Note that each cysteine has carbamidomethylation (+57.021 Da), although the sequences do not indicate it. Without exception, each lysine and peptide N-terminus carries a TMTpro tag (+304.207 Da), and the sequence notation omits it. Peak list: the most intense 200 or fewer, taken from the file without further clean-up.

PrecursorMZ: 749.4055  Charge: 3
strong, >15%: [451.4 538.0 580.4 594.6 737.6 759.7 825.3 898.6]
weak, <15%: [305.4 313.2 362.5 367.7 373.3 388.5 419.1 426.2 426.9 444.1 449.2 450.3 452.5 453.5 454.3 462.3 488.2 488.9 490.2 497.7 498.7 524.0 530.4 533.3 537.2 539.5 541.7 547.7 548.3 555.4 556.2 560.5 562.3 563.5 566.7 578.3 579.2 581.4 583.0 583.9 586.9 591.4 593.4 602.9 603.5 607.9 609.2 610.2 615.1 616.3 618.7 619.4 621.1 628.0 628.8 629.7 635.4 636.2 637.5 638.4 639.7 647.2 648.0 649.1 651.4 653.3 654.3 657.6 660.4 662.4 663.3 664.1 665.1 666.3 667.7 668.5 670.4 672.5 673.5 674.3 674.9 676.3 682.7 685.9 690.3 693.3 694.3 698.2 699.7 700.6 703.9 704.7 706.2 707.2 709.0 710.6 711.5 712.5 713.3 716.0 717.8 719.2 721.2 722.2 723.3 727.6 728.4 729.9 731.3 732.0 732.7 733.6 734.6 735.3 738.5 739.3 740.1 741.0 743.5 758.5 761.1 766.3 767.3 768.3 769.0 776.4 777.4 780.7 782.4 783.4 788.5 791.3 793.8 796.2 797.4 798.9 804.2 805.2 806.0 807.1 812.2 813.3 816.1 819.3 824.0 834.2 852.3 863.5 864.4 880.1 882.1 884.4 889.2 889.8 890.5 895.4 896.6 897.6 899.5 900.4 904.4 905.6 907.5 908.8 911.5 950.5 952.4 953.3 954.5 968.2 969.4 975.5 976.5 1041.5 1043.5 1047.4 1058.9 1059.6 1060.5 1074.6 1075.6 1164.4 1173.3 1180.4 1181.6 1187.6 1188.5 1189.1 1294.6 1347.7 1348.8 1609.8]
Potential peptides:
1. TEQLQAVLCSTMEK [99%]
Modifications: only the fixed ones
Elemental formula: C83[13C]14H166N20[15N]4O31S2
Theoretical neutral mass: 2245.1943 Da
Precursor mass error: +0.1 ppm
Share of listed intensity explained: 54%
Bonds covered: 8 of 13
Protein: WD repeat-containing protein 18 (WDR18, Q9BV38)
Residues: 376-389
Protein's organism: Homo sapiens
Measured neutral mass: 2245.195 Da
What each peak is: y1 451.4; y1 M+1 452.5; b7²⁺ 538.0; y2-H2O 562.3; y2-H2O M+1 563.5; y2 580.4; y2 M+1 581.4; b8²⁺ 594.6; b9²⁺ 674.3; y3 711.5; y3 M+1 712.5; b10²⁺ 717.8; b11-H2O²⁺ 759.7; b12-H2O²⁺ 825.3; b12²⁺ 834.2; b13²⁺ 898.6; b6 975.5; b6 M+1 976.5; y6 1059.6; y6 M+1 1060.5; b7 1074.6; b7 M+1 1075.6; b8 1187.6; b8 M+1 1188.5

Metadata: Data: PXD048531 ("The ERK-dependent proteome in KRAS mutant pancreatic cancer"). Sample: Homo sapiens. The study maps ERK-dependent protein and phosphosite changes in KRAS mutant pancreatic cancer cell lines treated with the selective ERK1/2 inhibitor SCH772984 or DMSO for 1 and 24 h. Each cell line forms one TMTpro 16-plex set (quadruplicates per condition and time), fractionated by high-pH reversed phase and analysed for global proteome and Fe-NTA/TiO2-enriched phosphoproteome. Conditions of this sample: material: cultured cells; health: pancreatic ductal adenocarcinoma (KRAS mutant); extract: total peptides (global proteome); multiplexed conditions: SCH772984 1 uM vs vehicle (DMSO), 1 h and 24 h; fraction: 16. Digestion protease: trypsin. Setup: Orbitrap Fusion Lumos, CID. Fragment tolerance: 0.5 m/z.